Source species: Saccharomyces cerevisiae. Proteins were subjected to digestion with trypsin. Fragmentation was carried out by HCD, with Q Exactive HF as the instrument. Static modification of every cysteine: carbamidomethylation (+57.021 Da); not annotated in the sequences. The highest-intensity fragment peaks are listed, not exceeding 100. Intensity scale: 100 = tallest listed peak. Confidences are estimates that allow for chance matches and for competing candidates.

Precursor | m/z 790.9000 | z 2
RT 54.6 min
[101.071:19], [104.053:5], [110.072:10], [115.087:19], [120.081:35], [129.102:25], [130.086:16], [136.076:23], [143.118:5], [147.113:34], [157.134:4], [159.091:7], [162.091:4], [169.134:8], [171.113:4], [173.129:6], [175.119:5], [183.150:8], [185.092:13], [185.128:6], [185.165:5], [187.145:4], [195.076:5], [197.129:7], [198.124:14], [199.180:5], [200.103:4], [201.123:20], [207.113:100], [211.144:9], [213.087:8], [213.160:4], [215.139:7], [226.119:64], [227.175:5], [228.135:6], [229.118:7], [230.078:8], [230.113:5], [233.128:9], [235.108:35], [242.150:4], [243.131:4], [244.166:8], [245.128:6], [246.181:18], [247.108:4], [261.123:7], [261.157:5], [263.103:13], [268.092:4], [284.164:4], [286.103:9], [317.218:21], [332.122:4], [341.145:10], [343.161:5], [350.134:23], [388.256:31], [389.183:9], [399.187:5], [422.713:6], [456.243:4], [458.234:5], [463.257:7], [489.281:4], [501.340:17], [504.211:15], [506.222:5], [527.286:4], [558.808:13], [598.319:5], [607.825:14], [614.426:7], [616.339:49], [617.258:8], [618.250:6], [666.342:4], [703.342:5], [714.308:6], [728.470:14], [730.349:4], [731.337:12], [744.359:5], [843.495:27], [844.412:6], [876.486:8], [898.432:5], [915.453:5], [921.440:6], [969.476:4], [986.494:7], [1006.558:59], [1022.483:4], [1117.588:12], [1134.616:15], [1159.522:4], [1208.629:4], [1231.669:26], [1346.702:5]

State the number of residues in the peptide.
Peptide length = 14 residues.

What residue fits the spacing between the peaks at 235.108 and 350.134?
Here the gap is 115.026, a match for aspartate (D) with its residue mass of 115.027.

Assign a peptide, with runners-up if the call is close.
  SFDPQYDNLLAAVK (99%)

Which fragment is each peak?
207.113 = a2+ | 226.119 = int PQ | 1006.558 = y9+ | 616.339 = y11++ | 120.081 = immonium F | 235.108 = b2+ | 147.113 = y1+ | 388.256 = y4+ | 843.495 = y8+ | 1231.669 = y11+ | 129.102 = y1-H2O+ | 350.134 = b3+ | 136.076 = immonium Y | 317.218 = y3+ | 101.071 = immonium Q | 246.181 = y2+ | 501.340 = y5+ | 130.086 = y1-NH3+ | 1134.616 = y10+ | 504.211 = int DPQY | 198.124 = int PQ-CO | 607.825 = y11-NH3++ | 728.470 = y7+ | 263.103 = int FD | 185.092 = int DP-CO | 558.808 = y10-H2O++ | 1117.588 = y10-NH3+ | 731.337 = int PQYDNL | 341.145 = int DPQ | 389.183 = int PQY | 213.087 = int DP | 230.078 = int DN | 614.426 = y6+ | 185.128 = int LA | 228.135 = int NL | 618.250 = int PQYDN | 343.161 = int DNL | 1346.702 = y12+ | 143.118 = int AV-CO | 227.175 = int LL | 506.222 = int YDNL | 199.180 = int LL-CO | 332.122 = b3-H2O+ | 171.113 = int AV | 456.243 = int DNLL | 157.134 = int LA-CO | 242.150 = int AAV

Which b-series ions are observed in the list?
b2 and b3.